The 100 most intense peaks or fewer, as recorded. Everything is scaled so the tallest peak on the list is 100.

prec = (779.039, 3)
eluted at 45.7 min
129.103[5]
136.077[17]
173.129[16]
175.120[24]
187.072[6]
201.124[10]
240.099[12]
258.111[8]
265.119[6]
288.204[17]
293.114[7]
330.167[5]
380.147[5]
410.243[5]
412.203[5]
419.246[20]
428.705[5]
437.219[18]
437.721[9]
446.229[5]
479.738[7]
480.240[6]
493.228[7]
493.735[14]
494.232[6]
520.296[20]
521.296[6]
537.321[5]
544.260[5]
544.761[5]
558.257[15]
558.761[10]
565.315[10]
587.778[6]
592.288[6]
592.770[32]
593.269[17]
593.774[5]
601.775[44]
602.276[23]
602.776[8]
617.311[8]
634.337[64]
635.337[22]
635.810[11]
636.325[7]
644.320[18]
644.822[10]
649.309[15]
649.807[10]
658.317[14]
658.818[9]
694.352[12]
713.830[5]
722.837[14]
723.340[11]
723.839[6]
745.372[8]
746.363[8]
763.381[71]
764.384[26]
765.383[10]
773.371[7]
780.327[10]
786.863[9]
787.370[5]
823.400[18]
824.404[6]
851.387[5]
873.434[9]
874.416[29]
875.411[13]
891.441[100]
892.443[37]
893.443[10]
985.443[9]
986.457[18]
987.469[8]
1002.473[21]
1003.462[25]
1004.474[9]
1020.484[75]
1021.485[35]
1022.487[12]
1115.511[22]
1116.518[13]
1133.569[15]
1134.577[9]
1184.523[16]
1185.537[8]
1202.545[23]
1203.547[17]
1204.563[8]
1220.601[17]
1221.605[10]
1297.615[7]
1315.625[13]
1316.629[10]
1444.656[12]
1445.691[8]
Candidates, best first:
1. ADKLHEEYESLEQENTMLR - 99%
Mods: none
Molecular formula: C98H155N27O37S
Theoretical neutral mass: 2334.0798 Da
Bonds covered: 15 of 18
Source protein: Basic leucine zipper transcriptional factor ATF-like 3 (BATF3, Q9NR55)
Neutral mass: 2334.095 Da
Marked peaks:
891.44 → y7
1020.48 → y8
763.38 → y6
634.34 → y5
601.78 → b10^2
892.44 → y7+i
1021.49 → y8+i
592.77 → b10-H2O^2
874.42 → y7-NH3
764.38 → y6+i
1003.46 → y8-NH3
175.12 → y1
1202.55 → b10
602.28 → b10^2+i
635.34 → y5+i
1115.51 → b9
1002.47 → y8-H2O
419.25 → y3
520.30 → y4
986.46 → b8
823.40 → b7
437.22 → y7-H2O^2
1203.55 → b10+i
593.27 → b10-H2O^2+i
288.20 → y2
136.08 → immonium Y
1220.60 → y10
1184.52 → b10-H2O
173.13 → int SL-CO
649.31 → b11-H2O^2
1133.57 → y9
558.26 → b9^2
722.84 → b12^2
658.32 → b11^2
493.74 → b8^2
1116.52 → b9+i
1315.63 → b11
240.10 → int EQ-H2O
1022.49 → y8+2i
694.35 → b6
1444.66 → b12
723.34 → b12^2+i
1316.63 → b11+i
893.44 → y7+2i
649.81 → b11-H2O^2+i
565.32 → b5
765.38 → y6+2i
558.76 → b9^2+i
1221.61 → y10+i
201.12 → int SL
873.43 → y7-H2O
658.82 → b11^2+i
786.86 → b13^2
437.72 → y7-H2O^2+i
1134.58 → y9+i
1004.47 → y8-NH3+i
745.37 → y6-H2O
987.47 → b8+i
602.78 → b10^2+2i
1185.54 → b10-H2O+i
617.31 → y5-NH3
258.11 → int EQ
293.11 → int EY
1297.62 → b11-H2O
493.23 → int YESL
773.37 → p-NH3^3
494.23 → b8^2+i
824.40 → b7+i
521.30 → y4+i
265.12 → int EY-CO
187.07 → b2
723.84 → b12^2+2i
851.39 → b14^2
593.77 → b10-H2O^2+2i
446.23 → y7^2
713.83 → b12-H2O^2
380.15 → int YES
410.24 → b4-H2O
412.20 → b7^2
330.17 → int ESL
537.32 → a5
787.37 → b13^2+i

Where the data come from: The sample analysed here came from Homo sapiens. Proteins were subjected to digestion with trypsin. Fragmentation method: HCD.